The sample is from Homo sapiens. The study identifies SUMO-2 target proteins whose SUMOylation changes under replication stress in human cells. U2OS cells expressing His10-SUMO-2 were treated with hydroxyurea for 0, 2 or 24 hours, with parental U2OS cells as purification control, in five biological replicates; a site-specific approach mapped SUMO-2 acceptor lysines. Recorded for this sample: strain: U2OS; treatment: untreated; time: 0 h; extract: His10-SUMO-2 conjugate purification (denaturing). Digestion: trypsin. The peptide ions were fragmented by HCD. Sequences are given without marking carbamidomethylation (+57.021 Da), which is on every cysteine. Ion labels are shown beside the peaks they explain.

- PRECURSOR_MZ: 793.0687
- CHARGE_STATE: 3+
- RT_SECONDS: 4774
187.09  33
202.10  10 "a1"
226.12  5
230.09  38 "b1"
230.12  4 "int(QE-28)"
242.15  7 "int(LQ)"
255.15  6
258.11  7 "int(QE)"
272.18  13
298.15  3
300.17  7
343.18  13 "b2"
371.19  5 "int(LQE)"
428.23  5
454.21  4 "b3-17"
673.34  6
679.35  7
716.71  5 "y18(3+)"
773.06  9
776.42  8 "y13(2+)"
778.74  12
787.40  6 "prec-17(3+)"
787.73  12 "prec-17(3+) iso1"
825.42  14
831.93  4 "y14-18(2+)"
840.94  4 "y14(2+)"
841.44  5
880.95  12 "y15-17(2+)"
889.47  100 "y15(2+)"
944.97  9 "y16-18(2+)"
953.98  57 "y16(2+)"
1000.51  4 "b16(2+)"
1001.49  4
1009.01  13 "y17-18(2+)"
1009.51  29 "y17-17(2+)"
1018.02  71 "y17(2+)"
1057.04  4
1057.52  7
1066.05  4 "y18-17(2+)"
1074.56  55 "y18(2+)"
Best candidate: (carb)-WLQEPEFQRMSALRLAACK
Match confidence: highly likely
Modified residues: carbamylation on the N-terminus
Chemical formula: C104H165N31O29S2
Calculated mass: 2376.1831 Da
Mass error: +0.5 ppm
Bond coverage: 7 of 18
Order taken from the database: F7-A16, A17-K19